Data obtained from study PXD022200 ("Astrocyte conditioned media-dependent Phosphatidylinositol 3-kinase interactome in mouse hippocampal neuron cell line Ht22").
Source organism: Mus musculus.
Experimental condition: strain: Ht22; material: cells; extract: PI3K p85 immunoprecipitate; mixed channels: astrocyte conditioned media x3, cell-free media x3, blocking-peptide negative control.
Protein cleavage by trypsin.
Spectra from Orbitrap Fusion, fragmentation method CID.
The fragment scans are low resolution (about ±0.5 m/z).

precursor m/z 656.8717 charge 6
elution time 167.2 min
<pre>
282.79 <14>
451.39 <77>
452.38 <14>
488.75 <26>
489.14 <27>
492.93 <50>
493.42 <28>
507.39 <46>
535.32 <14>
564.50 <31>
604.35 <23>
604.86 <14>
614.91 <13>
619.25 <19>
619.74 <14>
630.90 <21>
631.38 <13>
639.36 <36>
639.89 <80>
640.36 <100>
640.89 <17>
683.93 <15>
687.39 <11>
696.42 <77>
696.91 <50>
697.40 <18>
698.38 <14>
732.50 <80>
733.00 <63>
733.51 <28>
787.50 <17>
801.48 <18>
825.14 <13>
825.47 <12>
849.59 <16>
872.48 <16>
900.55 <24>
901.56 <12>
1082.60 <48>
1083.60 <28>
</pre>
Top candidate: [iTRAQ8plex]-TEADTEQQALPLPDLAEQFAPPDVAPPLLIK[iTRAQ8plex] [uncertain]
Assigned peaks: [(282.79, "y_2(2+)"), (451.39, "y_1"), (452.38, "y_1 iso1"), (492.93, "y_6(2+)"), (507.39, "a_2"), (535.32, "b_2"), (564.50, "y_2"), (683.93, "y_10(2+)"), (732.50, "y_11(2+)")]